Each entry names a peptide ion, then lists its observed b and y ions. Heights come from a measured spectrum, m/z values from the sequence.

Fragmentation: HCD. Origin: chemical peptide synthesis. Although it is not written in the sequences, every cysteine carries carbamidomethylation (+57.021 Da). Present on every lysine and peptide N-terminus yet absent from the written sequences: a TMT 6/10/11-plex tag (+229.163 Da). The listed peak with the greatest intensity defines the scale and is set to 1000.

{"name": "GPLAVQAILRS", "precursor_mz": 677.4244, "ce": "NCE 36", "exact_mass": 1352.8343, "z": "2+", "peak_list": [
  {"mz": 262.151, "h": 120, "ion": "y2"},
  {"mz": 287.192, "h": 870, "ion": "b1"},
  {"mz": 375.235, "h": 130, "ion": "y3"},
  {"mz": 384.244, "h": 60, "ion": "b2"},
  {"mz": 488.319, "h": 80, "ion": "y4"},
  {"mz": 497.328, "h": 280, "ion": "b3"},
  {"mz": 534.332, "h": 60, "ion": "y10++"},
  {"mz": 559.356, "h": 150, "ion": "y5"},
  {"mz": 568.366, "h": 1000, "ion": "b4"},
  {"mz": 624.903, "h": 860, "ion": "b10++"},
  {"mz": 667.434, "h": 650, "ion": "b5"},
  {"mz": 687.415, "h": 220, "ion": "y6"},
  {"mz": 786.483, "h": 300, "ion": "y7"},
  {"mz": 795.493, "h": 410, "ion": "b6"},
  {"mz": 857.520, "h": 270, "ion": "y8"},
  {"mz": 866.530, "h": 910, "ion": "b7"},
  {"mz": 970.604, "h": 90, "ion": "y9"},
  {"mz": 979.614, "h": 420, "ion": "b8"},
  {"mz": 1067.657, "h": 660, "ion": "y10"},
  {"mz": 1092.698, "h": 130, "ion": "b9"}
]}

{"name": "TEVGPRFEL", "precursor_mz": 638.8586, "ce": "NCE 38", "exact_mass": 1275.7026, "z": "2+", "peak_list": [
  {"mz": 132.102, "h": 110, "ion": "y1"},
  {"mz": 261.145, "h": 40, "ion": "y2"},
  {"mz": 331.218, "h": 340, "ion": "b1"},
  {"mz": 408.213, "h": 30, "ion": "y3"},
  {"mz": 435.256, "h": 770, "ion": "b6++"},
  {"mz": 460.260, "h": 960, "ion": "b2"},
  {"mz": 508.790, "h": 110, "ion": "b7++"},
  {"mz": 559.329, "h": 1000, "ion": "b3"},
  {"mz": 564.314, "h": 30, "ion": "y4"},
  {"mz": 573.311, "h": 480, "ion": "b8++"},
  {"mz": 616.350, "h": 880, "ion": "b4"},
  {"mz": 661.367, "h": 100, "ion": "y5"},
  {"mz": 713.403, "h": 40, "ion": "b5"},
  {"mz": 718.388, "h": 230, "ion": "y6"},
  {"mz": 817.457, "h": 330, "ion": "y7"},
  {"mz": 946.499, "h": 160, "ion": "y8"}
]}

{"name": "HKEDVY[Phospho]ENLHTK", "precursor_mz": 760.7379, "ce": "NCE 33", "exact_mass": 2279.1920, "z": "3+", "peak_list": [
  {"mz": 307.695, "h": 200, "ion": "y3++"},
  {"mz": 362.747, "h": 80, "ion": "b2++"},
  {"mz": 364.237, "h": 40, "ion": "y4++"},
  {"mz": 367.229, "h": 70, "ion": "b1"},
  {"mz": 376.276, "h": 280, "ion": "y1"},
  {"mz": 421.258, "h": 70, "ion": "y5++"},
  {"mz": 427.268, "h": 130, "ion": "b3++"},
  {"mz": 477.323, "h": 590, "ion": "y2"},
  {"mz": 484.782, "h": 1000, "ion": "b4++"},
  {"mz": 485.780, "h": 90, "ion": "y6++"},
  {"mz": 534.316, "h": 180, "ion": "b5++"},
  {"mz": 607.294, "h": 40, "ion": "y7++"},
  {"mz": 614.382, "h": 530, "ion": "y3"},
  {"mz": 655.831, "h": 110, "ion": "b6++"},
  {"mz": 656.829, "h": 160, "ion": "y8++"},
  {"mz": 714.342, "h": 30, "ion": "y9++"},
  {"mz": 724.487, "h": 30, "ion": "b2"},
  {"mz": 777.374, "h": 530, "ion": "b8++"},
  {"mz": 833.916, "h": 380, "ion": "b9++"},
  {"mz": 841.509, "h": 80, "ion": "y5"},
  {"mz": 902.445, "h": 160, "ion": "b10++"},
  {"mz": 957.492, "h": 70, "ion": "y11++"},
  {"mz": 968.557, "h": 90, "ion": "b4"},
  {"mz": 970.552, "h": 50, "ion": "y6"},
  {"mz": 1213.582, "h": 30, "ion": "y7"},
  {"mz": 1312.650, "h": 70, "ion": "y8"}
]}

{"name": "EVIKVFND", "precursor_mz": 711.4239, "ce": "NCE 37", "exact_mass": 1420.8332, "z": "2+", "peak_list": [
  {"mz": 248.088, "h": 60, "ion": "y2"},
  {"mz": 359.213, "h": 870, "ion": "b1"},
  {"mz": 458.281, "h": 850, "ion": "b2"},
  {"mz": 464.815, "h": 1000, "ion": "b4++"},
  {"mz": 514.349, "h": 890, "ion": "b5++"},
  {"mz": 571.365, "h": 730, "ion": "b3"},
  {"mz": 587.884, "h": 680, "ion": "b6++"},
  {"mz": 644.905, "h": 810, "ion": "b7++"},
  {"mz": 851.482, "h": 540, "ion": "y5"},
  {"mz": 928.623, "h": 110, "ion": "b4"},
  {"mz": 964.567, "h": 380, "ion": "y6"},
  {"mz": 1027.692, "h": 50, "ion": "b5"},
  {"mz": 1063.635, "h": 360, "ion": "y7"}
]}

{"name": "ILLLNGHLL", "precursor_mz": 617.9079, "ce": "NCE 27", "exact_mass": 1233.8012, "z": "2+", "peak_list": [
  {"mz": 245.186, "h": 30, "ion": "y2"},
  {"mz": 343.254, "h": 20, "ion": "b1"},
  {"mz": 382.245, "h": 30, "ion": "y3"},
  {"mz": 439.266, "h": 20, "ion": "y4"},
  {"mz": 456.338, "h": 20, "ion": "b2"},
  {"mz": 495.819, "h": 1000, "ion": "b7++"},
  {"mz": 552.361, "h": 730, "ion": "b8++"},
  {"mz": 553.309, "h": 20, "ion": "y5"},
  {"mz": 569.422, "h": 20, "ion": "b3"},
  {"mz": 666.393, "h": 10, "ion": "y6"},
  {"mz": 682.506, "h": 40, "ion": "b4"},
  {"mz": 796.549, "h": 50, "ion": "b5"},
  {"mz": 853.571, "h": 150, "ion": "b6"},
  {"mz": 892.561, "h": 10, "ion": "y8"},
  {"mz": 990.630, "h": 20, "ion": "b7"}
]}

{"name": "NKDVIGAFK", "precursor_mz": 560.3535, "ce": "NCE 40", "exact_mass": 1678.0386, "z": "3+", "peak_list": [
  {"mz": 344.213, "h": 50, "ion": "b1"},
  {"mz": 351.239, "h": 20, "ion": "b2++"},
  {"mz": 376.276, "h": 170, "ion": "y1"},
  {"mz": 408.753, "h": 1000, "ion": "b3++"},
  {"mz": 458.287, "h": 190, "ion": "b4++"},
  {"mz": 514.829, "h": 70, "ion": "b5++"},
  {"mz": 523.344, "h": 120, "ion": "y2"},
  {"mz": 543.340, "h": 120, "ion": "b6++"},
  {"mz": 578.858, "h": 80, "ion": "b7++"},
  {"mz": 594.381, "h": 60, "ion": "y3"},
  {"mz": 651.403, "h": 300, "ion": "y4"},
  {"mz": 652.392, "h": 110, "ion": "b8++"},
  {"mz": 668.424, "h": 20, "ion": "y8++"},
  {"mz": 764.487, "h": 140, "ion": "y5"},
  {"mz": 816.498, "h": 110, "ion": "b3"},
  {"mz": 863.555, "h": 120, "ion": "y6"},
  {"mz": 915.566, "h": 50, "ion": "b4"},
  {"mz": 978.582, "h": 30, "ion": "y7"},
  {"mz": 1028.651, "h": 20, "ion": "b5"},
  {"mz": 1085.672, "h": 20, "ion": "b6"},
  {"mz": 1156.709, "h": 30, "ion": "b7"}
]}

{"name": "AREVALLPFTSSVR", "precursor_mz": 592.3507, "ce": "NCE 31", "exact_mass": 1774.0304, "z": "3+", "peak_list": [
  {"mz": 175.119, "h": 260, "ion": "y1"},
  {"mz": 229.158, "h": 50, "ion": "b2++"},
  {"mz": 293.679, "h": 70, "ion": "b3++"},
  {"mz": 361.219, "h": 40, "ion": "y3"},
  {"mz": 378.732, "h": 110, "ion": "b5++"},
  {"mz": 397.214, "h": 410, "ion": "y7++"},
  {"mz": 435.274, "h": 450, "ion": "b6++"},
  {"mz": 448.251, "h": 60, "ion": "y4"},
  {"mz": 453.756, "h": 60, "ion": "y8++"},
  {"mz": 491.816, "h": 1000, "ion": "b7++"},
  {"mz": 540.342, "h": 90, "ion": "b8++"},
  {"mz": 549.299, "h": 170, "ion": "y5"},
  {"mz": 613.877, "h": 130, "ion": "b9++"},
  {"mz": 664.400, "h": 70, "ion": "b10++"},
  {"mz": 696.367, "h": 120, "ion": "y6"},
  {"mz": 707.916, "h": 70, "ion": "b11++"},
  {"mz": 751.432, "h": 90, "ion": "b12++"},
  {"mz": 756.457, "h": 30, "ion": "b5"},
  {"mz": 793.420, "h": 840, "ion": "y7"},
  {"mz": 800.967, "h": 80, "ion": "b13++"},
  {"mz": 869.541, "h": 160, "ion": "b6"},
  {"mz": 906.504, "h": 60, "ion": "y8"},
  {"mz": 982.625, "h": 150, "ion": "b7"}
]}

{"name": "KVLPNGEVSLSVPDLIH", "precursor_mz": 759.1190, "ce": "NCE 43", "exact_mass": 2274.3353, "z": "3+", "peak_list": [
  {"mz": 156.077, "h": 1000, "ion": "y1"},
  {"mz": 269.161, "h": 120, "ion": "y2"},
  {"mz": 294.218, "h": 120, "ion": "b1++"},
  {"mz": 343.752, "h": 190, "ion": "b2++"},
  {"mz": 382.245, "h": 20, "ion": "y3"},
  {"mz": 400.294, "h": 320, "ion": "b3++"},
  {"mz": 448.820, "h": 20, "ion": "b4++"},
  {"mz": 505.842, "h": 110, "ion": "b5++"},
  {"mz": 534.352, "h": 130, "ion": "b6++"},
  {"mz": 587.428, "h": 160, "ion": "b1"},
  {"mz": 594.325, "h": 50, "ion": "y5"},
  {"mz": 598.874, "h": 590, "ion": "b7++"},
  {"mz": 648.408, "h": 210, "ion": "b8++"},
  {"mz": 686.497, "h": 120, "ion": "b2"},
  {"mz": 691.924, "h": 170, "ion": "b9++"},
  {"mz": 748.466, "h": 10, "ion": "b10++"},
  {"mz": 799.581, "h": 140, "ion": "b3"},
  {"mz": 1010.676, "h": 20, "ion": "b5"},
  {"mz": 1196.740, "h": 40, "ion": "b7"},
  {"mz": 1295.809, "h": 10, "ion": "b8"}
]}